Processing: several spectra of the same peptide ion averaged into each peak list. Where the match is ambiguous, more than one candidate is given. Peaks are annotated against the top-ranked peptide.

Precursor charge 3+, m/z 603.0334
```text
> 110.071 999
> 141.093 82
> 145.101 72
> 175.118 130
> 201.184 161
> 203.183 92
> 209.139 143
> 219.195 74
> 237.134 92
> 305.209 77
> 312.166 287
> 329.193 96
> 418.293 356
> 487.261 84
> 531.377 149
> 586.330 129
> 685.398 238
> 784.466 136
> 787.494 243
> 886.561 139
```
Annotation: 175.118 (y1 +R), 329.193 (y3 +PG), 487.261 (y5 +GT), 586.330 (y6 +V), 685.398 (y7 +V), 784.466 (y8 +V), 418.293 (b1 +(itraq8)-I), 531.377 (b2 +L), 787.494 (b5 +QAG), 886.561 (b6 +V), 312.166 (y3-NH3), 209.139 (VH-CO internal), 237.134 (VH internal), 110.071 (imm(H)), 305.209 (cleaved tag)
Sequence: (itraq8)-ILQAGVHVVVGTPGR, probability 99%
Modifications: an iTRAQ 8-plex tag on the N-terminus | Elemental formula: C74[13C]7H139N24[15N]O21 | Calculated monoisotopic mass: 1806.0783 Da | Matched intensity: 87% | Cleavages seen: 10 of 14

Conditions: Sample species: Arabidopsis thaliana. These are HCD spectra.